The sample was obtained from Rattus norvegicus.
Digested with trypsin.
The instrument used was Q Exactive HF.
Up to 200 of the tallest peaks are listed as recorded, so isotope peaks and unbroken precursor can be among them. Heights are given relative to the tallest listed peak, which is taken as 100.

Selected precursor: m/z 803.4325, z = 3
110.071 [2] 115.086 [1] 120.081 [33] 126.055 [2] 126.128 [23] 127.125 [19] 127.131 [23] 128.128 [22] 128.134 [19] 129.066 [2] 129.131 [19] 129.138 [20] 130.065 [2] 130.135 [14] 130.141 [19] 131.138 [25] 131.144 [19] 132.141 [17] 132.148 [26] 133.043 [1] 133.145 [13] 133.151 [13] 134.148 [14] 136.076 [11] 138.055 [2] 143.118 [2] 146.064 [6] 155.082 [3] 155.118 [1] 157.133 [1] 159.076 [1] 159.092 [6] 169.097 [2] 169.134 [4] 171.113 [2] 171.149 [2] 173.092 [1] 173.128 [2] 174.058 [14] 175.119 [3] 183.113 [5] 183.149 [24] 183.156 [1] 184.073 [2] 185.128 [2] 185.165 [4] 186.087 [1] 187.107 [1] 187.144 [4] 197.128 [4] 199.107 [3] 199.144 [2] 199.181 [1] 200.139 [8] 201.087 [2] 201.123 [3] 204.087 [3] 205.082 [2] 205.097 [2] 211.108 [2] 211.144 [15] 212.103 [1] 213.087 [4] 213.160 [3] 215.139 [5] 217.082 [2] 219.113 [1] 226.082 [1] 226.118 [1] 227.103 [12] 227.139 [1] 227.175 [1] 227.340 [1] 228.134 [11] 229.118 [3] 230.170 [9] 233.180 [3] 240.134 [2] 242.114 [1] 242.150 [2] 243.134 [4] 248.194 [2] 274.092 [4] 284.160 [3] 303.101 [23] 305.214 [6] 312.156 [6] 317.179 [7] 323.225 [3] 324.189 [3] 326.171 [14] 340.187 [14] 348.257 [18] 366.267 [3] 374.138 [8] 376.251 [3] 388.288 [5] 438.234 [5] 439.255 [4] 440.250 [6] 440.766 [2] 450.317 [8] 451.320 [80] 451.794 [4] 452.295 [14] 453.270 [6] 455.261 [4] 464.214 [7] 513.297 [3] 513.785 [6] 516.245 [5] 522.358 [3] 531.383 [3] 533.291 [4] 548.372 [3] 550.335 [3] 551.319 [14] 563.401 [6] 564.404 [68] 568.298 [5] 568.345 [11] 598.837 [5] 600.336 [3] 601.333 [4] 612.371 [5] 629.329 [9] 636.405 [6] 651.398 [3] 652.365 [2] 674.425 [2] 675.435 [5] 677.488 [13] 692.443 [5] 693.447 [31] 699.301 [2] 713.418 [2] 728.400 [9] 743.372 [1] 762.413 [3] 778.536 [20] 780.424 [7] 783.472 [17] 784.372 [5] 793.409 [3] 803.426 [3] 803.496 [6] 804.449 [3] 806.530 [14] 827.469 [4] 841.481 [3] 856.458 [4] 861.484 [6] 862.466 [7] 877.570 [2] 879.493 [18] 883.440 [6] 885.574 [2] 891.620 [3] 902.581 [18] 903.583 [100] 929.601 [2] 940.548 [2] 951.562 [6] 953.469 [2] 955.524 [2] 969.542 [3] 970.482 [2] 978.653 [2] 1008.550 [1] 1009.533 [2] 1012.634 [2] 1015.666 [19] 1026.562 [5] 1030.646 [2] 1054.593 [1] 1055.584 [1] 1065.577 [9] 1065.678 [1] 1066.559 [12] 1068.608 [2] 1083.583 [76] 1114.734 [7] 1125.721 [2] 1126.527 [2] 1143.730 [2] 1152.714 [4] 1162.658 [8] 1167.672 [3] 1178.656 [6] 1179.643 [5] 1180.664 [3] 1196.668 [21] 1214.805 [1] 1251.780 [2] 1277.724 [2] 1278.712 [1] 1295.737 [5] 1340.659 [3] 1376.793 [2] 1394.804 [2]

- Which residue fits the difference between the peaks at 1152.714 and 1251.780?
  The residue mass of valine (V) is 99.068, which matches the gap of 99.066.

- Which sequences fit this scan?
  (+42.01)-MEAPEVLESEVSSSITLLK(+304.21) (prob. 0.99)

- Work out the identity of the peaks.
    451.32 y_1
  564.40 y_2
  132.15 reporter ion
  131.14 reporter ion
  303.10 b_2
  127.13 reporter ion
  126.13 reporter ion
  128.13 reporter ion
  129.14 reporter ion
  778.54 y_4
  128.13 reporter ion
  129.13 reporter ion
  131.14 reporter ion
  127.13 reporter ion
  130.14 reporter ion
  132.14 reporter ion
  326.17 int PEV
  174.06 b_1
  134.15 reporter ion
  130.14 reporter ion
  133.15 reporter ion
  133.15 reporter ion
  677.49 y_3
  568.35 y_8-NH3²⁺
  374.14 b_3
  305.21 intact tag
  146.06 a_1
  568.30 int PEVLE
  1152.71 y_8
  439.26 int PEVL
  891.62 y_5
  803.43 parent³⁺
  978.65 y_6
  699.30 b_6
  1251.78 y_9
  1065.68 y_7

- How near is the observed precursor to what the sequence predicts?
  +1.2 ppm, based on a calculated m/z of 803.4316.

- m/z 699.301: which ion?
  m/z 699.301 corresponds to b_6, i.e. the first 6 residues (MEAPEV), charge 1+.